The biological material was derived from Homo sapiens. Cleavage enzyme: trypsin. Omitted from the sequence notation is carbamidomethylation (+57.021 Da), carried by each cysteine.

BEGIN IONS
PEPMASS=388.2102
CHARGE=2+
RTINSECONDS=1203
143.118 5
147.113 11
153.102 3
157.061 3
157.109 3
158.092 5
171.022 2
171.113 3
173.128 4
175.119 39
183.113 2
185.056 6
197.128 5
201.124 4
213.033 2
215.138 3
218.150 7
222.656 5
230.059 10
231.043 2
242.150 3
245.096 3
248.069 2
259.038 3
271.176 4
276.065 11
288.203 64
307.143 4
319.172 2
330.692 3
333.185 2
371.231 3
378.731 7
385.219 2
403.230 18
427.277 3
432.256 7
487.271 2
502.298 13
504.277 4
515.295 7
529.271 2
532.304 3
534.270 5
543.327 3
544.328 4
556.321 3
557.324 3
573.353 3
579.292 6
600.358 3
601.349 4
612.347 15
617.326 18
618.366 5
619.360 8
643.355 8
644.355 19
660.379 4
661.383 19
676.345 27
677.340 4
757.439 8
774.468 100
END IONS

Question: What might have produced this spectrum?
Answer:
1. VPM[+15.9949]ISGR (firm, 99%)

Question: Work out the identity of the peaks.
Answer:
y1-H2O+	157.109
y1-NH3+	158.092
y1+	175.119
b2+	197.128
y3+	319.172
y4+	432.256
y5-CH4SO+	515.295
y5+	579.292
y6-CH4SO+	612.347
y6+	676.345

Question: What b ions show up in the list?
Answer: b2.

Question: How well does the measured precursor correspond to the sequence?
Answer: 0.0 ppm, based on a calculated m/z of 388.2102.

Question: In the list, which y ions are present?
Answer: y1, y3, y4, y5 and y6.